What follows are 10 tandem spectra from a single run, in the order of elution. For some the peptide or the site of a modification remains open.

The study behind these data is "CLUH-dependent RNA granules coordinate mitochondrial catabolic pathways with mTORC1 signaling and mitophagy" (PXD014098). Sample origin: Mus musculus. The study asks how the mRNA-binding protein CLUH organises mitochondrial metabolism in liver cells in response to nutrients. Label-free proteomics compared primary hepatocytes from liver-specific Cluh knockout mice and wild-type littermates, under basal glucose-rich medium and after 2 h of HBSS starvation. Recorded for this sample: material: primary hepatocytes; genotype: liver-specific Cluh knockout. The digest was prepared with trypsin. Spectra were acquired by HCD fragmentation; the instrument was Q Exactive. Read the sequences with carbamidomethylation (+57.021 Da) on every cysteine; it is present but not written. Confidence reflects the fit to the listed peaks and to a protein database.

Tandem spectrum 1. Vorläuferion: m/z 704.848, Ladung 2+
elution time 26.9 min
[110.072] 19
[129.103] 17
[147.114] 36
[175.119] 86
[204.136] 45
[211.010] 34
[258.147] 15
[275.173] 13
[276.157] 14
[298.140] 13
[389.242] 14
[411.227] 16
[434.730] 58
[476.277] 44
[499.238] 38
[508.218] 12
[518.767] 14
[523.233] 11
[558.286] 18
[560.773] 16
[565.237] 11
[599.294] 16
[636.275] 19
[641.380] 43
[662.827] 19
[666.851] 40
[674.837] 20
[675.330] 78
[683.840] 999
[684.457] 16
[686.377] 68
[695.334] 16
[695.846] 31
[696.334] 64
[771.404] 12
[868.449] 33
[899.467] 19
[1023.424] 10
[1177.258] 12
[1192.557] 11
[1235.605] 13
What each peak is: no assignments
Candidate: unidentified

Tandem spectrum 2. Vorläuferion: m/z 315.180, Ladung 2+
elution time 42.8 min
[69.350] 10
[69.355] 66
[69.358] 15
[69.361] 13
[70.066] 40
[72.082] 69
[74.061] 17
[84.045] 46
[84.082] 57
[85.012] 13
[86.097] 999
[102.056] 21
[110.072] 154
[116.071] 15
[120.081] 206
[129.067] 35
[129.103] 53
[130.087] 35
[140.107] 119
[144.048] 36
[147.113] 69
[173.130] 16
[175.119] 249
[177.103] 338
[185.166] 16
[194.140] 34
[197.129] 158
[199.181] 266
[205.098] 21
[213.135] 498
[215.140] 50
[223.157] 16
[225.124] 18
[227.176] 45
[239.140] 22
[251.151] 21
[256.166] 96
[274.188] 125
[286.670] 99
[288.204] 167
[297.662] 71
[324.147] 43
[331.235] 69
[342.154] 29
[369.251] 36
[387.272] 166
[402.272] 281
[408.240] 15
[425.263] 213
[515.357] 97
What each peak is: no assignments
Candidate: no confident match

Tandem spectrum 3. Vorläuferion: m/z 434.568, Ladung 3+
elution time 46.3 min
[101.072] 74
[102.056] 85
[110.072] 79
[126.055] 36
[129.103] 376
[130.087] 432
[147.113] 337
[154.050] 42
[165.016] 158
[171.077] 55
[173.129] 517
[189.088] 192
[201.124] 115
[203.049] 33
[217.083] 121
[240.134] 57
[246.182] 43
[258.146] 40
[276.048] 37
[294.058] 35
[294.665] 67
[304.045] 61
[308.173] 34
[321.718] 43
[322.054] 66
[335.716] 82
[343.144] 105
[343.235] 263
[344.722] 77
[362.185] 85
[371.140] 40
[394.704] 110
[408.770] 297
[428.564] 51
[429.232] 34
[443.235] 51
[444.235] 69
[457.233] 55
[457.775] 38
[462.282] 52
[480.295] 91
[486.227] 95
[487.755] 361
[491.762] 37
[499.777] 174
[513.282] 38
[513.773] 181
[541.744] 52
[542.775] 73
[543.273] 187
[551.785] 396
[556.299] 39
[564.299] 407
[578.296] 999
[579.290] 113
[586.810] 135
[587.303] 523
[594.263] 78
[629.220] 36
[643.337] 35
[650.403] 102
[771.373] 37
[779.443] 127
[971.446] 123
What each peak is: no assignments
Candidate: unknown

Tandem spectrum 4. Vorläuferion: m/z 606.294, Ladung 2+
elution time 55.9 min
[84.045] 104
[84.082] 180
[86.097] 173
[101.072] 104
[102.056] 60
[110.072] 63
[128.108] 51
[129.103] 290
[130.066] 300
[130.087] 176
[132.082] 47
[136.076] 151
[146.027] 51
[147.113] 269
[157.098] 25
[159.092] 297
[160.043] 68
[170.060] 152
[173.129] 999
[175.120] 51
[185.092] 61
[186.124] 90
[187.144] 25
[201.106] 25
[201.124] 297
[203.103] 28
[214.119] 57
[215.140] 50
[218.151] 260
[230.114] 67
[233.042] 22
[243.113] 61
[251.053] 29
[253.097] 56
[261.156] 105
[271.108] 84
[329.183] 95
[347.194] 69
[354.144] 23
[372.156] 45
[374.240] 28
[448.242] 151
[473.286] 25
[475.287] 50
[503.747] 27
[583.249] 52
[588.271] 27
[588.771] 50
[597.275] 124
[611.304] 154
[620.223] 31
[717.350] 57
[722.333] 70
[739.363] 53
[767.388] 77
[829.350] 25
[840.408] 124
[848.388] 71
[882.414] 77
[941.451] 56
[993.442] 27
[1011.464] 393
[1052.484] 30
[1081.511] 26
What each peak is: no assignments
Candidate: none found

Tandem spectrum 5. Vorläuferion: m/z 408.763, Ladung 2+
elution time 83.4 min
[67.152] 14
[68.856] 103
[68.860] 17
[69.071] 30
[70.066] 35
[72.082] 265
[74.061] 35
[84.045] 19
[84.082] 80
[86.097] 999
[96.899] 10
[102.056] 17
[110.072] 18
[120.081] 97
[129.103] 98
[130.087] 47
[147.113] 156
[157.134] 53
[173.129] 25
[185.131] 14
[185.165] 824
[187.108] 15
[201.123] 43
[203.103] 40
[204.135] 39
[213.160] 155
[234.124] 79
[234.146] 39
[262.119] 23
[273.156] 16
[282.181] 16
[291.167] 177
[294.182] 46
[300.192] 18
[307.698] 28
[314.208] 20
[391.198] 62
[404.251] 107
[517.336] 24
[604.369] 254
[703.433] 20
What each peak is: y1 +K at 147.113, y2 +S at 234.146, y3 +G at 291.167, y4 +I at 404.251, y5 +L at 517.336, y6 +S at 604.369, y7 +V at 703.433, b2 +LV at 213.160, b3 +S at 300.192, y1-H2O at 129.103, y1-NH3 at 130.087, y3-H2O at 273.156, b3-H2O at 282.181, a2 at 185.165, SL-CO internal at 173.129, VS internal at 187.108, SL internal at 201.123, SLI internal at 314.208, immonium V at 72.082, immonium K-NH3 at 84.082, immonium L/I at 86.097
Candidate: LVSLIGSK, high
Mods: none
Matched intensity: 81%
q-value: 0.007
Taxon: Mus musculus

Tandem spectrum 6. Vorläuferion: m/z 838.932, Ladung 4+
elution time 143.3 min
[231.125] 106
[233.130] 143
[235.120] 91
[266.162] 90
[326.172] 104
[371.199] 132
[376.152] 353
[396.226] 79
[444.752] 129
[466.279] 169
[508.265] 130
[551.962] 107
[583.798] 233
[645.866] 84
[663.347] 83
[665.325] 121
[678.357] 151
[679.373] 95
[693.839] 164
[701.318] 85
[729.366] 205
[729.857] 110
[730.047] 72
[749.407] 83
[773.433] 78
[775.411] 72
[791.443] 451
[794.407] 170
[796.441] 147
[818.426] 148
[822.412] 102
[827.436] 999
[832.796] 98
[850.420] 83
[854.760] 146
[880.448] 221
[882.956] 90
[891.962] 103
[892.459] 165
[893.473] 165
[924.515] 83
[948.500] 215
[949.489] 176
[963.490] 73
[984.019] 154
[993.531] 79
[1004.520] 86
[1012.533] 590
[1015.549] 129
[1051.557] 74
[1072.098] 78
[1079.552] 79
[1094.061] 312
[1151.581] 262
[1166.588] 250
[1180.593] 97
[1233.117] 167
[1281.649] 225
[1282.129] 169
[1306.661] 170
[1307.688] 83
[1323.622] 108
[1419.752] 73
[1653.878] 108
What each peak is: no assignments
Candidate: no confident match

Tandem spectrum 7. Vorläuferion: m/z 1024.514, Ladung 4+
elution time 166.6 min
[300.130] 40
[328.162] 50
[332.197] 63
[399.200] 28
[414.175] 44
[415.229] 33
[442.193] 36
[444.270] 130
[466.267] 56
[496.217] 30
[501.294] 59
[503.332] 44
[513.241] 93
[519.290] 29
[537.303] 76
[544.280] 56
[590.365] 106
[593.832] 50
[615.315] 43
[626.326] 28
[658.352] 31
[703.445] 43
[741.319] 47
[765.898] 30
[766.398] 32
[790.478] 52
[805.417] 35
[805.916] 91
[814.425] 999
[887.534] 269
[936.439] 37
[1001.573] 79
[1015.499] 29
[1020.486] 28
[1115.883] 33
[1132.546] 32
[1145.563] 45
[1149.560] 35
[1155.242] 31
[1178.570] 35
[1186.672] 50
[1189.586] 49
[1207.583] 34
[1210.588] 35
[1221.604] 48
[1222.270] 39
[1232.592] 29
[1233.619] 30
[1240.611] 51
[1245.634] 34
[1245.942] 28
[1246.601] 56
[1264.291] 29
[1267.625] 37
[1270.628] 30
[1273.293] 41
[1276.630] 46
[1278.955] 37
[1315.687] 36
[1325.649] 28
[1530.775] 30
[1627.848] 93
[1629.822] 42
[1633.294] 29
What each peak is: no assignments
Candidate: unidentified

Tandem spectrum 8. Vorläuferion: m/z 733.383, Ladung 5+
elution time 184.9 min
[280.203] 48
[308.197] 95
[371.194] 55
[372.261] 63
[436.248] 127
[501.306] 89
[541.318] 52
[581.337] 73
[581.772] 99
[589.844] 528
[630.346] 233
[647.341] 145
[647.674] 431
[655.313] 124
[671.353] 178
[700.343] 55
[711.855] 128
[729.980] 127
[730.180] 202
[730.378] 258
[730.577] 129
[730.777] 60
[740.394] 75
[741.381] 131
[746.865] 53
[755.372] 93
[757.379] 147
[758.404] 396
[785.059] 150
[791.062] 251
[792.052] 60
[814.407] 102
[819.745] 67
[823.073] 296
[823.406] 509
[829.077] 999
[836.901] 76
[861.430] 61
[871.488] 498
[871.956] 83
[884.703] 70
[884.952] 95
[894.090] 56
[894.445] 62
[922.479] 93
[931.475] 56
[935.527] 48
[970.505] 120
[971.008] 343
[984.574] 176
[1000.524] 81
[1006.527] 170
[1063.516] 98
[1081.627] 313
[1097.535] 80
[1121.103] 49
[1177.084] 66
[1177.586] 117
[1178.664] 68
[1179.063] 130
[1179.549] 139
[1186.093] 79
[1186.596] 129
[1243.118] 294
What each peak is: no assignments
Candidate: unassigned

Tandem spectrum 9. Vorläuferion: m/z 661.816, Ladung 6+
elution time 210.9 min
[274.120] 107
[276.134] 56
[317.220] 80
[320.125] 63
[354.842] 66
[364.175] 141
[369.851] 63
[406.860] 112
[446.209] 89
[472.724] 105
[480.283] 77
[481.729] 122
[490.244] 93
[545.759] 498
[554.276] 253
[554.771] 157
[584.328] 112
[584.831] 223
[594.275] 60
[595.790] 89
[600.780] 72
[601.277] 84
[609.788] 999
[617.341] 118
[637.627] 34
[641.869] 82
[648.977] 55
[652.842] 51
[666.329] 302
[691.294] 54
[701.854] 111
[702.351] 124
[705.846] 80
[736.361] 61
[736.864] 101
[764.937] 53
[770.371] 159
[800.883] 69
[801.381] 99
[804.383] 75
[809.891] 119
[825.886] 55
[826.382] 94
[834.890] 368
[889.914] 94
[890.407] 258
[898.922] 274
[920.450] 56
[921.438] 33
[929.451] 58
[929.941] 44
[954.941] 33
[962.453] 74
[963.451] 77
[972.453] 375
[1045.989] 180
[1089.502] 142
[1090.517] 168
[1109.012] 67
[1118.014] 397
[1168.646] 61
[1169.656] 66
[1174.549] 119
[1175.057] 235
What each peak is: no assignments
Candidate: no confident match

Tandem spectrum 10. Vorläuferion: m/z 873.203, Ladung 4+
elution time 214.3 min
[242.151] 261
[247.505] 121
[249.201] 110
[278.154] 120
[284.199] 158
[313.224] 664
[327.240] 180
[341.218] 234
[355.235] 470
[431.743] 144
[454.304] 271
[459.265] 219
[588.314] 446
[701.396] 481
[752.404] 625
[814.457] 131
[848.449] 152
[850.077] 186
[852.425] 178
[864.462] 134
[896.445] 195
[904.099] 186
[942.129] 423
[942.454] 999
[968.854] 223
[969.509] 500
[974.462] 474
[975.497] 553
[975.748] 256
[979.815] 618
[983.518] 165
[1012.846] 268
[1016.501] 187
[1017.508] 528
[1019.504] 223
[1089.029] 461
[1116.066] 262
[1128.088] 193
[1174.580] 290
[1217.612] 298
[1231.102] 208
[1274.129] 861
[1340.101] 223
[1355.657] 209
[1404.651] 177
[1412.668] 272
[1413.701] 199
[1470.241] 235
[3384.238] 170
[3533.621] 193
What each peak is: y8 at 1017.508, y10 +SL at 1217.612, y18++ at 1116.066, y21++ +SND at 1274.129, y22++ +Y at 1355.657, y22+++ at 904.099, y23++ +N at 1412.668, y23+++ at 942.129, y24+++ +L at 979.815, y25+++ +V at 1012.846, b4 at 341.218, b5 +L at 454.304, y7-H2O at 942.454, b20-H2O++ at 1128.088, b25-H2O++ at 1413.701, b26-H2O++ at 1470.241, a4 at 313.224, AGL internal at 242.151, GLL internal at 284.199, AGLL internal at 355.235
Candidate: VAGLLVLNYSNDYNHWLATKSLGQWLQEEK, fairly high
Mods: none
Matched intensity: 50%
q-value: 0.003
Taxon: Mus musculus